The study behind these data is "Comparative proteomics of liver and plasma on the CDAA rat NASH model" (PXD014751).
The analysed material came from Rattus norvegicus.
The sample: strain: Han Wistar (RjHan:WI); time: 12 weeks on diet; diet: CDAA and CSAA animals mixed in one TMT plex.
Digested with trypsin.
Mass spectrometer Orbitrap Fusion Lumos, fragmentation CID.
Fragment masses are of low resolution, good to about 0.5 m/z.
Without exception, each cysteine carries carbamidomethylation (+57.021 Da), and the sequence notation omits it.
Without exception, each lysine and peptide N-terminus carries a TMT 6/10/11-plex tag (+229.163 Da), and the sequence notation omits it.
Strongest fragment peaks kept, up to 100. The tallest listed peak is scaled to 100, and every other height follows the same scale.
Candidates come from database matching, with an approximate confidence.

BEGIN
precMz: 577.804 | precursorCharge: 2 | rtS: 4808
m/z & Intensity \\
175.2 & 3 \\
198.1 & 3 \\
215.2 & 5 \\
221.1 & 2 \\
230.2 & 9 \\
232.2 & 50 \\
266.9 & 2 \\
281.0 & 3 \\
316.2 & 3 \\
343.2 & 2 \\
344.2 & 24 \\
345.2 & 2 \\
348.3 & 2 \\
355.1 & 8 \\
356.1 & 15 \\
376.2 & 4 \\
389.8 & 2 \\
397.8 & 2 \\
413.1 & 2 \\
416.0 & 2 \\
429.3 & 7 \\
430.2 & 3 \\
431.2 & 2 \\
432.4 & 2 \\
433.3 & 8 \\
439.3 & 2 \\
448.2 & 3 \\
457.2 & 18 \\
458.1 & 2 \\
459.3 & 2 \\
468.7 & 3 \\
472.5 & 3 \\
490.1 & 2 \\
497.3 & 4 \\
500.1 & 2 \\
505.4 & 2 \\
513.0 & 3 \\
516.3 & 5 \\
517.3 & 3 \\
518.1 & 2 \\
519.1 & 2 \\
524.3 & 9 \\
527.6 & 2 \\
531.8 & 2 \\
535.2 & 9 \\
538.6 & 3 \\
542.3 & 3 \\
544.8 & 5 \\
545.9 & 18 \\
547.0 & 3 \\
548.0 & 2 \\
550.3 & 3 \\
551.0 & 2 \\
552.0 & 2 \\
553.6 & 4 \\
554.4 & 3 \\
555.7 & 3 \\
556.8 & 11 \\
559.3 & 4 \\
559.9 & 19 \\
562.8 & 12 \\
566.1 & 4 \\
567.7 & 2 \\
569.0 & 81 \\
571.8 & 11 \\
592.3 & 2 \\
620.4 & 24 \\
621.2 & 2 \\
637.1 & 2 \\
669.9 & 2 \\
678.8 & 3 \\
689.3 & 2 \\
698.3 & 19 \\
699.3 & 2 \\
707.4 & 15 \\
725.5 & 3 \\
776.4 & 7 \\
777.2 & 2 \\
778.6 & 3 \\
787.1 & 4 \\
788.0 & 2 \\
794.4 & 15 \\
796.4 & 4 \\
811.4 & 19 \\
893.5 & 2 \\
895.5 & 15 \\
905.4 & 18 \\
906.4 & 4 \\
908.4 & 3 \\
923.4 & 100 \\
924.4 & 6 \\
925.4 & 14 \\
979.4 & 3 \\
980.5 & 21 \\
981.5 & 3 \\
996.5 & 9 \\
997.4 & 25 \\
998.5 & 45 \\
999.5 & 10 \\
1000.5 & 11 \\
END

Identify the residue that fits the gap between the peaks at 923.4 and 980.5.
The interval measures 57.1 and matches glycine (G), residue mass 57.0.

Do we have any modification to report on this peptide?
No reportable modification.

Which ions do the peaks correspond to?
923.4 b6 | 569.0 p-H2O(2+) | 232.2 y2 | 620.4 b3 | 344.2 b1 | 980.5 b7 | 811.4 y7 | 698.3 y6 | 457.2 b2 | 905.4 b6-H2O | 707.4 b4 | 794.4 b5 | 895.5 a6 | 535.2 y5 | 429.3 a2 | 776.4 b5-H2O | 924.4 b6 isotope | 215.2 y2-NH3 | 316.2 a1 | 448.2 y4 | 175.2 y1 | 981.5 b7 isotope | 699.3 y6 isotope | 343.2 y3-H2O | 458.1 b2 isotope | 621.2 b3 isotope | 592.3 a3 | 689.3 b4-H2O | 777.2 b5-H2O isotope

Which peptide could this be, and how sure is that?
NLYSSEGR, probability 99%

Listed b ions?
b1, b2, b3, b4, b5, b6 and b7.

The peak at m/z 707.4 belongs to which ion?
The peak at m/z 707.4 is the ion b4, which here means the first 4 residues (NLYS), charge 1+.